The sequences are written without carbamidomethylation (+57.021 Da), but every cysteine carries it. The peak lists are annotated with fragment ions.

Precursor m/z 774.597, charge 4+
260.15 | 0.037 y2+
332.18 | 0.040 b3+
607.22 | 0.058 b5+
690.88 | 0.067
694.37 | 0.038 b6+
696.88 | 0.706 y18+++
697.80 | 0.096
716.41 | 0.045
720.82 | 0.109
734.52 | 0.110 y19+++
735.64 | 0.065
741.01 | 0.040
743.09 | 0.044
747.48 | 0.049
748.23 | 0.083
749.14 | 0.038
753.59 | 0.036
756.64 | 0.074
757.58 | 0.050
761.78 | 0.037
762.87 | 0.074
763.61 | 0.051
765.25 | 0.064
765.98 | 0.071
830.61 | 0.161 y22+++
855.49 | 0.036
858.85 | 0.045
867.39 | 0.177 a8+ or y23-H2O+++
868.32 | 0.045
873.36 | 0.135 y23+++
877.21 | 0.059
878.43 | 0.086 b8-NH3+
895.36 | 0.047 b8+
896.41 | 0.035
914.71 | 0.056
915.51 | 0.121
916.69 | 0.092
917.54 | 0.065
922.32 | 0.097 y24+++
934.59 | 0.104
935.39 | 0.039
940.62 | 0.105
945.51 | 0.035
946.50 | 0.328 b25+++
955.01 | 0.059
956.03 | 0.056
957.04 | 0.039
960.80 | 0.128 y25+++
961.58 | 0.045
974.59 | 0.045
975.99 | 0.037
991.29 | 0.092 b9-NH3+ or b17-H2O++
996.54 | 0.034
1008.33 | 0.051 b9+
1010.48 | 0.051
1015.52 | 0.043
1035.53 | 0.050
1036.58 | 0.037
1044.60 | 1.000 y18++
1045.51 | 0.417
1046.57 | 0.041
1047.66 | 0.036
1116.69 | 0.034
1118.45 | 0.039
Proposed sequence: SEDFQSNSLPCDFVAWDKN[Deamidated]GDGHIDIK
ID confidence: uncertain, 55%

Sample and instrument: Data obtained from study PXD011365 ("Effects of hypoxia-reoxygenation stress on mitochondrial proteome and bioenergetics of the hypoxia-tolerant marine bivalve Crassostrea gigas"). The sample was obtained from Magallana gigas. Sample details: material: gill mitochondria; extract: phosphoprotein-enriched mitochondrial proteins. Digestion was done with trypsin. Expect fragment mass errors of up to 0.5 m/z.